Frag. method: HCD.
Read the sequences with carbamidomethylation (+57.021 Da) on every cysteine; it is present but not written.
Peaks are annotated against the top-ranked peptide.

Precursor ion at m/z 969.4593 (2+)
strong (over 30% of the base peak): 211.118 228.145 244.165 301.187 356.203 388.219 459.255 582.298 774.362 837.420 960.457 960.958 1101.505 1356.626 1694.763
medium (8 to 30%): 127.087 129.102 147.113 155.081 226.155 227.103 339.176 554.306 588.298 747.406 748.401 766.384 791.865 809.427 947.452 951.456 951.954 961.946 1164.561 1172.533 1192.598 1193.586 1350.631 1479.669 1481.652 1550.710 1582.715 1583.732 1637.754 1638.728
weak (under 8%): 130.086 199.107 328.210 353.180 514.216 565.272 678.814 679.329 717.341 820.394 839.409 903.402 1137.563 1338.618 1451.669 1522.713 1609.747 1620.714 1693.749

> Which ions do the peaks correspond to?
582.298  b5
960.958  precursor-H2O^2 iso1
301.187  y3
244.165  y2
388.219  y4
837.420  b8
960.457  precursor-H2O^2
1356.626  y14
459.255  y5
1101.505  y11
228.145  b2
356.203  b3
211.118  b2-NH3
1694.763  b17
774.362  y8
588.298  y6
226.155  y2-H2O
1479.669  b14
129.102  y1-H2O
1550.710  b15
1164.561  b11
1583.732  y16 iso1
1582.715  y16
809.427  a8
1350.631  b13
147.113  y1
339.176  b3-NH3
554.306  a5
766.384  b7
127.087  internal-GP-CO
155.081  internal-GP
227.103  internal-PE
791.865  y16^2
1172.533  y12
328.210  a3
1522.713  a15
1693.749  y17-NH3
820.394  b8-NH3
678.814  y14^2
717.341  y7
1451.669  a14
1620.714  b16-NH3
353.180  internal-PSAP
565.272  b5-NH3
903.402  y9
1338.618  y14-H2O
199.107  internal-PT
514.216  internal-PTEGE
130.086  y1-NH3

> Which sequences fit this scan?
ARQPEPSAPTEGEEASGPK
Confidence: 90%
Runners-up: none

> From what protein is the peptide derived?
Paralemmin-3 (PALM3, A6NDB9), residues 645 to 663.

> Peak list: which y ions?
y1, y2, y3, y4, y5, y6, y7, y8, y9, y11, y12, y14 and y16.

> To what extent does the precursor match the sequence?
We calculate m/z 969.4636, so the error is -4.4 ppm.

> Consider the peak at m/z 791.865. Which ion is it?
m/z: 791.865 | Ion: y16^2 | Description: the last 16 residues (PEPSAPTEGEEASGPK), charge 2+